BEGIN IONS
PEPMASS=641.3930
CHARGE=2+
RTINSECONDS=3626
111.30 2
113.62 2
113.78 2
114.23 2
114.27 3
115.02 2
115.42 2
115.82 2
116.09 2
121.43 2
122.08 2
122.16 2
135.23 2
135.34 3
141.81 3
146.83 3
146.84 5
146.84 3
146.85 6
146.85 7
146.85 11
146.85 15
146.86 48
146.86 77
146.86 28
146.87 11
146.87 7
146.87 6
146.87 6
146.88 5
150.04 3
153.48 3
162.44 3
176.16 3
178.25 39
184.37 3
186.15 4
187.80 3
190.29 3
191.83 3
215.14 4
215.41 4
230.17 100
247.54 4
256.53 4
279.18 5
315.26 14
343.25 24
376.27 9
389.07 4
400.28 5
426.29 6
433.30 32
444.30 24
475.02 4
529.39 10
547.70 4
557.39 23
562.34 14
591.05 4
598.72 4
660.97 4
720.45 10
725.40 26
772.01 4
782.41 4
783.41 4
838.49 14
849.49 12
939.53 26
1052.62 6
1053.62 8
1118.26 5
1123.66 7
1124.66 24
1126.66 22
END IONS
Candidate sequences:
1) [+229.1629]-LTIYEGK[+229.1629] | 90%
2) [+229.1629]-ITLYEGK[+229.1629] | 5%
I/L variants: identical fragment masses.
Modifications: a TMT 6/10/11-plex tag on the N-terminus and a TMT 6/10/11-plex tag on K7
Calculated mass: 1280.7746 Da
Cleavages seen: 6 of 6
Precursor neutral mass: 1280.771 Da
Order not fixed by the main ion series: none
Assigned peaks for the leading candidate: [(376.27, "y1"), (433.30, "y2"), (562.34, "y3"), (725.40, "y4"), (838.49, "y5"), (939.53, "y6"), (343.25, "b1"), (444.30, "b2"), (557.39, "b3"), (720.45, "b4"), (849.49, "b5"), (426.29, "b2-H2O"), (315.26, "a1"), (529.39, "a3"), (230.17, "intact tag")]

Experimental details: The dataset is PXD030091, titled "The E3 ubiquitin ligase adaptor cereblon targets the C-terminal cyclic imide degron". Species in the dataset: Homo sapiens and Bos taurus. The study maps C-terminal cyclic imide post-translational modifications in proteins and tests whether the E3 ligase adaptor cereblon recognises them as degrons. Proteomes of tissues (red blood cells, bovine lens) and human cell lines were profiled by TMT-labelled quantitative proteomics to see how cereblon regulates these modifications globally. Sample conditions: material: eye lens; extract: tryptic peptides, high-pH reversed-phase fraction; fraction: 4. Protein cleavage by trypsin. MS instrument: Orbitrap Fusion Lumos | fragmentation: HCD.